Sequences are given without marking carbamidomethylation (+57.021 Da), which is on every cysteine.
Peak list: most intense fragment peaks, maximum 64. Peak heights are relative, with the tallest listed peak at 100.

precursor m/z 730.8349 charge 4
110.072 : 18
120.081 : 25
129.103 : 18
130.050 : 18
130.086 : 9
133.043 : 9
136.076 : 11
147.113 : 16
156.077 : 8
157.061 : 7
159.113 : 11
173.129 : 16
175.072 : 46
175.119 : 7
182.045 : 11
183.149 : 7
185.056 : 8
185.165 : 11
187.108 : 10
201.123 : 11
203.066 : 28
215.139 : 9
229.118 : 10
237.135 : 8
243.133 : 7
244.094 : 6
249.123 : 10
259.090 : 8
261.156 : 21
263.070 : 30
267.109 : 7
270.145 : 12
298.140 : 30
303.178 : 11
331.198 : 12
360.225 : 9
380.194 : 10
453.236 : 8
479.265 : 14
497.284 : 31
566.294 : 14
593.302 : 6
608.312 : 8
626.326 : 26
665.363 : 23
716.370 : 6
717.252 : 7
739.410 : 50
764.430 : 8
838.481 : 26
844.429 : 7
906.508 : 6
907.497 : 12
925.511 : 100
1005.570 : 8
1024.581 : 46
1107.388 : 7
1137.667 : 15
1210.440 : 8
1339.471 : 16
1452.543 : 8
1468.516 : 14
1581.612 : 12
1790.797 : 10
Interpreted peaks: 110.07 immonium H; 129.10 y1-H2O; 130.09 y1-NH3; 147.11 y1; 159.11 internal VS-CO; 173.13 internal SI-CO; 175.07 a2; 185.06 b2-H2O; 187.11 internal VS; 201.12 internal SI; 203.07 b2; 215.14 internal EL-CO; 229.12 internal ID; 237.14 internal HV; 243.13 internal EL; 244.09 internal NE; 261.16 y2; 263.07 internal DM[Oxidation]; 267.11 internal EH; 298.14 b3-H2O; 360.23 y3; 380.19 internal IEH; 479.27 internal VIEH; 497.28 y4; 608.31 y5-H2O; 626.33 y5; 739.41 y6; 838.48 y7; 907.50 y8-H2O; 925.51 y8; 1024.58 y9; 1137.67 y10
Leading candidate: DSIDM[Oxidation]VNM[Oxidation]KDDDNEELVSVIEHVNK
Confidence in the match: probable, 90%
Close rivals: none
PTMs: oxidation on M5 and oxidation on M8; Formula: C119H194N32O49S2; Calculated mass: 2919.3114 Da; Mass error: -0.3 ppm; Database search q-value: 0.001; Measured neutral mass: 2919.310 Da; Residues the ladder does not order: D1-S2, I3-E15

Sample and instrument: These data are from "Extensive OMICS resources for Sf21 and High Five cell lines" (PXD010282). The study's record names Spodoptera frugiperda and Trichoplusia ni. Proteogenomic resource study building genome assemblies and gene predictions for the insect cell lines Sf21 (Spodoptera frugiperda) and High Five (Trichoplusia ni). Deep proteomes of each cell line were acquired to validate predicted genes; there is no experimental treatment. The sample: strain: Sf21; material: cells; extract: tryptic peptides, high pH reversed-phase prefractionated; method: MaxQuant Andromeda peak list, HCD FTMS. Protease used: trypsin. Where isotope peaks gave a fragment's charge, it was converted to its singly charged m/z.